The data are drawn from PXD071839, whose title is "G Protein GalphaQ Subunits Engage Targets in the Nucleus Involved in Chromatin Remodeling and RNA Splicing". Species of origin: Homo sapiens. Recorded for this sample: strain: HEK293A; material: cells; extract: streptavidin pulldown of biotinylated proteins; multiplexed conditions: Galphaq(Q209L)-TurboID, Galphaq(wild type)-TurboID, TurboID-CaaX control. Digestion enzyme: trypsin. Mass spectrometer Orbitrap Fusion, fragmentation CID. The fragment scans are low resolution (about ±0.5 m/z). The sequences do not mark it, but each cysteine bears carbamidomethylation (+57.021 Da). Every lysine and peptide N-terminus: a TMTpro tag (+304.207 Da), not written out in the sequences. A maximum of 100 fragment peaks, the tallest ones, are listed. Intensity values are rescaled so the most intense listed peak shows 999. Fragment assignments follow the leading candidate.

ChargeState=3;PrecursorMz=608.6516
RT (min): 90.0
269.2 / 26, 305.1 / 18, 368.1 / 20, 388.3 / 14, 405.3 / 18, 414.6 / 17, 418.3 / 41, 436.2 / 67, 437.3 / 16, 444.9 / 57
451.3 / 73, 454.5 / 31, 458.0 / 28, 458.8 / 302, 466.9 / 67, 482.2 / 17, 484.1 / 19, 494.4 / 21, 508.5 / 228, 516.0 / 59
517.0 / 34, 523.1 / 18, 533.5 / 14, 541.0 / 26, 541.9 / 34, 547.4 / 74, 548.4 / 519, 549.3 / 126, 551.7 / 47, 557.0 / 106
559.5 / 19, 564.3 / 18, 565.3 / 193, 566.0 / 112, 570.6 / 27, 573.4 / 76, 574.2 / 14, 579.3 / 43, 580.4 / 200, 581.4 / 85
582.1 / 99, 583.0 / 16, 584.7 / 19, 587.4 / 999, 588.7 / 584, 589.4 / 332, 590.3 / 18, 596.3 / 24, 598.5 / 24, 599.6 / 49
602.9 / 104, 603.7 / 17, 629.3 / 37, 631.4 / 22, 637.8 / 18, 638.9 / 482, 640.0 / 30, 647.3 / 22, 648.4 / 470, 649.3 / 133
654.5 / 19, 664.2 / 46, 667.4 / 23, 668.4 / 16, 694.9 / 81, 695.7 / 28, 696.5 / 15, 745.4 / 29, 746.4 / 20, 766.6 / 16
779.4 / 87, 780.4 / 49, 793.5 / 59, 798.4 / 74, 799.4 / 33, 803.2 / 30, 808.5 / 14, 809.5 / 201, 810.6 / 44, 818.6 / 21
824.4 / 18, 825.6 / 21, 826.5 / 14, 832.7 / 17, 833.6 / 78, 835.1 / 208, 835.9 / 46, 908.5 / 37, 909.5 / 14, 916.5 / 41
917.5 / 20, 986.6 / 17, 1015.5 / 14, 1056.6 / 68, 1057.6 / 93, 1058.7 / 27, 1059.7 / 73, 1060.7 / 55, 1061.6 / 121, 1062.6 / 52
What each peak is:
- y1 +K, 451.3
- y2 +P, 548.4
- y4 +NM(+15.99), 809.5
- y5 +V, 908.5
- y7^2+ +MH, 588.7
- y9^2+ +PD, 694.9
- b1 +M, 436.2
- b3 +PD, 648.4
- b4 +M, 779.4
- b5 +H, 916.5
- b5^2+, 458.8
- b6^2+ +V, 508.5
- b7^2+ +N, 565.3
- b8^2+ +M(+15.99), 638.9
- precursor-H2O^3+, 602.9
- b1 iso1, 437.3
- y2 iso1, 549.3
- b3 iso1, 649.3
- b4 iso1, 780.4
- y4 iso1, 810.6
- y5 iso1, 909.5
- b5 iso1, 917.5
Leading candidate: MPDMHVNM(+15.99)PK
Posterior probability: 0.99
Mods: oxidation on M8
Monoisotopic mass: 1822.9389 Da
Precursor error: -3.3 ppm
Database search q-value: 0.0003
Source protein: Neuroblast differentiation-associated protein AHNAK (AHNAK, Q09666)
Location: 3283-3292
Observed mass: 1822.933 Da
Residues the ladder does not order: P2-D3